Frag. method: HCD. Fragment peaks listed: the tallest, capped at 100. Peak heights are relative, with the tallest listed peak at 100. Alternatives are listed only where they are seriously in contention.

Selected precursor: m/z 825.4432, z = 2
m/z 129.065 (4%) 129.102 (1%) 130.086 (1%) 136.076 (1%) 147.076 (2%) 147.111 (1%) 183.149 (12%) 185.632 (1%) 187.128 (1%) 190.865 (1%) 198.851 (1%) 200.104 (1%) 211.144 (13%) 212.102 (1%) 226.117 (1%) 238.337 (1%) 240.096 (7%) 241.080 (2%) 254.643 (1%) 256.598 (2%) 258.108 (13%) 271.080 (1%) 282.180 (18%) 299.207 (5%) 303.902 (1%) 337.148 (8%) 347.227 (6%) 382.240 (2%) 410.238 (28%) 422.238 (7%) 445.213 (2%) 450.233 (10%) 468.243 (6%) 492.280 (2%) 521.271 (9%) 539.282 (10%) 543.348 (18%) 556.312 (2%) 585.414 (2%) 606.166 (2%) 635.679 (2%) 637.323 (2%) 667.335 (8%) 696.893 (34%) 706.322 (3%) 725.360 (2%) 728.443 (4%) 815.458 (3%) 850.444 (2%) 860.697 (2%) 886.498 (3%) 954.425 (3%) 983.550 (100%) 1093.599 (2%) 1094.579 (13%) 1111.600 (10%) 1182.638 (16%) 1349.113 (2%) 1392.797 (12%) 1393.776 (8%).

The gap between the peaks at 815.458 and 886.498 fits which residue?
Observed difference: 71.040. Matching residue: alanine (A). Residue mass: 71.037.

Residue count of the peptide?
Its length is 16 residues.

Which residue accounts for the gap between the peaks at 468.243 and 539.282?
For a gap of 71.039, the match is alanine (A), with residue mass 71.037.

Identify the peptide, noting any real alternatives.
EQPLAQPASGQPVSLK
Est. probability: 0.99

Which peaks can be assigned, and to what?
147.111: y1+
347.227: y3+
543.348: y5+
815.458: y8+
886.498: y9+
983.550: y10+
492.280: y10++
1111.600: y11+
556.312: y11++
1182.638: y12+
1392.797: y14+
696.893: y14++
258.108: b2+
468.243: b4+
539.282: b5+
667.335: b6+
129.102: y1-H2O+
130.086: y1-NH3+
1093.599: y11-H2O+
1094.579: y11-NH3+
240.096: b2-H2O+
241.080: b2-NH3+
337.148: b3-H2O+
450.233: b4-H2O+
521.271: b5-H2O+
183.149: int(PL-CO)
211.144: int(PL)
226.117: int(QP)
282.180: int(PLA)
410.238: int(QPLA)